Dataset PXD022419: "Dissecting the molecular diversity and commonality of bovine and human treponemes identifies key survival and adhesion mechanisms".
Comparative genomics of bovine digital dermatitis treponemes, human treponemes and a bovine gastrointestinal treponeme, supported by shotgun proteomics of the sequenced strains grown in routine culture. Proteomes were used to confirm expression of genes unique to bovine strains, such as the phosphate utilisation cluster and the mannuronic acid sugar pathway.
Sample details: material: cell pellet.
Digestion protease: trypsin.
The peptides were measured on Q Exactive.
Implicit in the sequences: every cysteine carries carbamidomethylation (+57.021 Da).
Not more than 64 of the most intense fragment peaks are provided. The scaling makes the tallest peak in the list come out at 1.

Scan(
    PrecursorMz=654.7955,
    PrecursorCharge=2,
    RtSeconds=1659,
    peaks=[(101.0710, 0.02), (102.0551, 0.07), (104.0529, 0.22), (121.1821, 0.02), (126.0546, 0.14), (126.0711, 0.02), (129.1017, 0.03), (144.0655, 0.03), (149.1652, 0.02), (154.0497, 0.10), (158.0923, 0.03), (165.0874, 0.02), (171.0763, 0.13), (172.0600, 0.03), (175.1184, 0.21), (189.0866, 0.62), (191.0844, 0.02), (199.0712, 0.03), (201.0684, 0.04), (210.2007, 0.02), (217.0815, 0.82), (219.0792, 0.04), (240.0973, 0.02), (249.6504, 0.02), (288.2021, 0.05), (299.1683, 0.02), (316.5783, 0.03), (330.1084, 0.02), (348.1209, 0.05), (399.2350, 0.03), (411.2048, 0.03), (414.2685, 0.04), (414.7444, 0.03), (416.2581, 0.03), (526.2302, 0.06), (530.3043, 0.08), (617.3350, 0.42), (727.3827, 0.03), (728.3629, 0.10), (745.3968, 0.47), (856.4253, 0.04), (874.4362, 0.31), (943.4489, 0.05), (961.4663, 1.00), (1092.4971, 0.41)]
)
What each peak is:
- y1 +R, 175.1184
- y2 +L, 288.2021
- y3 +Q, 416.2581
- y4 +N, 530.3043
- y5 +S, 617.3350
- y6 +Q, 745.3968
- y7 +E, 874.4362
- y8 +S, 961.4663
- y9 +M, 1092.4971
- b2 +SE, 217.0815
- b3 +M, 348.1209
- y1-NH3, 158.0923
- y3-NH3, 399.2350
- y6-H2O, 727.3827
- y6-NH3, 728.3629
- y7-H2O, 856.4253
- y8-H2O, 943.4489
- b2-H2O, 199.0712
- b3-H2O, 330.1084
- a2, 189.0866
- int MS-CO, 191.0844
- int MS-H2O, 201.0684
- int MS, 219.0792
- immonium Q, 101.0710
- immonium E, 102.0551
- immonium M, 104.0529
Match: SEMSEQSNQLR
Posterior probability: 0.99
Could also be: n/a
Bonds covered: 9 of 10 | Precursor neutral mass: 1307.576 Da